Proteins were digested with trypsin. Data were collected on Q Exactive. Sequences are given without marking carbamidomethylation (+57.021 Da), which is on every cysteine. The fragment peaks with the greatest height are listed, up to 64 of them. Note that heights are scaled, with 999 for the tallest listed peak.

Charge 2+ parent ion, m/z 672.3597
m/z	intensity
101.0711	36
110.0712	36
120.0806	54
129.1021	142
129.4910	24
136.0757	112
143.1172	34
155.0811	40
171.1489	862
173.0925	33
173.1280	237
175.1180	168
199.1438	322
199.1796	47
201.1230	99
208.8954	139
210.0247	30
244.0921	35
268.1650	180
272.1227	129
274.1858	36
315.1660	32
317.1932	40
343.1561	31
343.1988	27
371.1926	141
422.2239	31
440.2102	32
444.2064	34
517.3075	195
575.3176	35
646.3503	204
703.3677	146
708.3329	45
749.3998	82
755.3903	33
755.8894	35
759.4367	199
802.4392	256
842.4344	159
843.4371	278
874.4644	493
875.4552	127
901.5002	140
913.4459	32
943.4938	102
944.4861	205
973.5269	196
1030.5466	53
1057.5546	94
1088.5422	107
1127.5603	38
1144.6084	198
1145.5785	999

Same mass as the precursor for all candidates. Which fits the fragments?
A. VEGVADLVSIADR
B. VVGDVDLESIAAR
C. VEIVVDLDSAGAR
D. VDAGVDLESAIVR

The answer is B.

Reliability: confident, 99%
Fragment assignments: y11 1145.5785; a2 171.1489; y8 874.4644; b2 199.1438; y6 646.3503; y7 759.4367; y9 973.5269; y5 517.3075; y1 175.1180; b4 371.1926; internal VGD 272.1227; y10 1088.5422; y3 317.1932; y11-H2O 1127.5603; y6-NH3²⁺ 315.1660; a4 343.1988
Likely also present: TVNEVVQELSAR, 2+, precursor 672.86. Ions: b2 201.1230; b4 444.2064; y5 575.3176; y6 703.3677; y7 802.4392; y9 1030.5466